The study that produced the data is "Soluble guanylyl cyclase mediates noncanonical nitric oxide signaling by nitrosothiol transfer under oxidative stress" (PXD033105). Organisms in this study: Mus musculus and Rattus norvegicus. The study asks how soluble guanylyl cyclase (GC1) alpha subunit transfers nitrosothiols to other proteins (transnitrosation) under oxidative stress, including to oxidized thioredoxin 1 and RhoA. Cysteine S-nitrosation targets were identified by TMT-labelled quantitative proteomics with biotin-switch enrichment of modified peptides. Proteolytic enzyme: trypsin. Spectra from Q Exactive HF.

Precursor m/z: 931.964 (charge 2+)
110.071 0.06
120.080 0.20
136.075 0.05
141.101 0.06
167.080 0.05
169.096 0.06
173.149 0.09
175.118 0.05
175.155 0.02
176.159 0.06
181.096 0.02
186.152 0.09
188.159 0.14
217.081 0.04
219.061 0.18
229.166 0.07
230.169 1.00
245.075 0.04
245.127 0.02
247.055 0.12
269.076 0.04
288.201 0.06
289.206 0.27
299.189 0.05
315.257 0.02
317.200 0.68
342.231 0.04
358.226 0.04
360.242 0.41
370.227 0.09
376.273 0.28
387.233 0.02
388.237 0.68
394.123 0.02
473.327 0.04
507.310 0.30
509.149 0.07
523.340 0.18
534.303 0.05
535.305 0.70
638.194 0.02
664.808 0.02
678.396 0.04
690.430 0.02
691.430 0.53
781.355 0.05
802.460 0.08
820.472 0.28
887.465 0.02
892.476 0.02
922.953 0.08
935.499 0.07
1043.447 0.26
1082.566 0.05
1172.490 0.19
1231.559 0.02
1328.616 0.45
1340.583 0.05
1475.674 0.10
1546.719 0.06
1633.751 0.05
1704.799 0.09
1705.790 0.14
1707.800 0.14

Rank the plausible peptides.
(tmt)-SAFPC(mmts)FDEPAFK(tmt)
How sure: firm

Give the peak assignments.
| m/z | ion |
|---|---|
| 376.273 | y1 |
| 523.340 | y2 |
| 691.430 | y4 |
| 820.472 | y5 |
| 935.499 | y6 |
| 1082.566 | y7 |
| 1231.559 | y8 |
| 1328.616 | y9 |
| 664.808 | y9++ |
| 1475.674 | y10 |
| 1546.719 | y11 |
| 317.200 | b1 |
| 388.237 | b2 |
| 535.305 | b3 |
| 781.355 | b5 |
| 1043.447 | b7 |
| 1172.490 | b8 |
| 1340.583 | b10 |
| 802.460 | y5-H2O |
| 370.227 | b2-H2O |
| 289.206 | a1 |
| 360.242 | a2 |
| 507.310 | a3 |
| 922.953 | p-H2O++ |
| 141.101 | int. PA-CO |
| 169.096 | int. PA |
| 217.081 | int. DE-CO |
| 219.061 | int. PC(mmts)-CO |
| 245.075 | int. DE |
| 245.127 | int. FP |
| 247.055 | int. PC(mmts) |
| 394.123 | int. FPC(mmts) |
| 509.149 | int. PC(mmts)FD |
| 638.194 | int. PC(mmts)FDE |
| 120.080 | imm F |
| 230.169 | cleaved tag |

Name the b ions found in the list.
b1, b2, b3, b5, b7, b8 and b10.

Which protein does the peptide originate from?
Leucyl-cystinyl aminopeptidase (Lnpep, Q8C129, Mus musculus), residues 301 to 312; number of other genes with the same peptide: 2.

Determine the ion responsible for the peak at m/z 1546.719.
m/z 1546.719 represents y11, namely the last 11 residues (AFPCFDEPAFK), charge 1+.

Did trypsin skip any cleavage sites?
None were missed.